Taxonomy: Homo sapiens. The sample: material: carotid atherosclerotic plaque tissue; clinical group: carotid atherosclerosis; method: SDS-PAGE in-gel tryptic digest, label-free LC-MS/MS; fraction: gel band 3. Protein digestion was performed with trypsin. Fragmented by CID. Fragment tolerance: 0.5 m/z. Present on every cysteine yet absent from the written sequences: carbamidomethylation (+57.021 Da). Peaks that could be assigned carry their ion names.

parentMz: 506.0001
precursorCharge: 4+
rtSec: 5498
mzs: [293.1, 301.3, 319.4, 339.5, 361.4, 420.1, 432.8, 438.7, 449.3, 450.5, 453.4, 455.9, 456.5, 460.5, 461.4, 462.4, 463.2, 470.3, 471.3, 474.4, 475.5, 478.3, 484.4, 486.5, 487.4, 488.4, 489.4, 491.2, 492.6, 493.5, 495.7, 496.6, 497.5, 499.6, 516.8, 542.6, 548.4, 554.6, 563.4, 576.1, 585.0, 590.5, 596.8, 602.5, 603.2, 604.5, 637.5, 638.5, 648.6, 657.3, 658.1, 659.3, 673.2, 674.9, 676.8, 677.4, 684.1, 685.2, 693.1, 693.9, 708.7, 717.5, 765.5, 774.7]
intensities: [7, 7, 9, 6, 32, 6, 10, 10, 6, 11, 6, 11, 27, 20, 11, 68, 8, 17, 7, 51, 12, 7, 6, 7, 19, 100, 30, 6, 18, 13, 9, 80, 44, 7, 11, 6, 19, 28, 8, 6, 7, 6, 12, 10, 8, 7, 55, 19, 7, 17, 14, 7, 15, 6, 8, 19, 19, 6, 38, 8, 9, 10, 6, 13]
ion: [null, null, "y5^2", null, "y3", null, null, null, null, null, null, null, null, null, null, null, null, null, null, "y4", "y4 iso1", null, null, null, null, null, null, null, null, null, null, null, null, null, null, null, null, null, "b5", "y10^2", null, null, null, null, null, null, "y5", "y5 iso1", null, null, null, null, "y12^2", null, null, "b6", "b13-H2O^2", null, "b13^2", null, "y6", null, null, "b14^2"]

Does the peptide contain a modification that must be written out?
No reportable modification.

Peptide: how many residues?
It contains 18 residues.

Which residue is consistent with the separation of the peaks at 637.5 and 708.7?
That is a gap of 71.2, so it matches alanine (A) (residue mass 71.0).

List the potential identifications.
DTSCVNPPTVQNAYIVSR
Confidence: 99%